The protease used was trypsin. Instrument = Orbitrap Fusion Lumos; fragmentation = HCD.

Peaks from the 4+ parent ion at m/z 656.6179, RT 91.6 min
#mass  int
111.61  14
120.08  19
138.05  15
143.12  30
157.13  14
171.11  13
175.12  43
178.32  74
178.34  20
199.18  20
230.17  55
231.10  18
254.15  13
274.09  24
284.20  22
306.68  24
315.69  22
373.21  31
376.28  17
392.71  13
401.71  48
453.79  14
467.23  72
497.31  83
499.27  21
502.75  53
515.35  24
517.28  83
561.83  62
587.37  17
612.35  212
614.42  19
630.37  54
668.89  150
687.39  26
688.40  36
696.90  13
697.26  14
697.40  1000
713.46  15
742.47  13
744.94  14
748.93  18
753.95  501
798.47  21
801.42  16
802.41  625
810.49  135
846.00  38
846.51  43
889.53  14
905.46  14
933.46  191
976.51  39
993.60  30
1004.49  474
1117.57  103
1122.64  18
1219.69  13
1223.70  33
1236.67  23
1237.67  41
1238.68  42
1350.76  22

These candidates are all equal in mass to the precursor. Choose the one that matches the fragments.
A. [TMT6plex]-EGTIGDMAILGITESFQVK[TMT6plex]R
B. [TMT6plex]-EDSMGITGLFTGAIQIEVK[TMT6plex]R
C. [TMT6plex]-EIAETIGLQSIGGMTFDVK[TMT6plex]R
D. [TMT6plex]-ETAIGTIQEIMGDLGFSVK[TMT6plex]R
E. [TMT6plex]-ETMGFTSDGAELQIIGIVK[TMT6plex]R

Selected: A, [TMT6plex]-EGTIGDMAILGITESFQVK[TMT6plex]R. Matched b and y ions per candidate: 20 for A, 2 for B, 1 for C, 1 for D and 1 for E.

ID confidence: 99%
Explained peaks:
ion	m/z
imm. F	120.08
internal IG-CO	143.12
internal IG	171.11
y1	175.12
intact tag	230.17
internal TE	231.10
internal ILG	284.20
y5(2+)	453.79
y6(2+)	497.31
b3-H2O	499.27
y2-NH3	515.35
b3	517.28
y7(2+)	561.83
y8(2+)	612.35
y3-NH3	614.42
b4	630.37
y9(2+)	668.89
b5	687.39
y10-H2O(2+)	688.40
y10(2+)	697.40
y4-NH3	742.47
y11-H2O(2+)	744.94
y11(2+)	753.95
b6	802.41
y12(2+)	810.49
y13(2+)	846.00
y13(2+) isotope	846.51
a7	905.46
b7	933.46
y6	993.60
b8	1004.49
b9	1117.57
y7	1122.64
y8	1223.70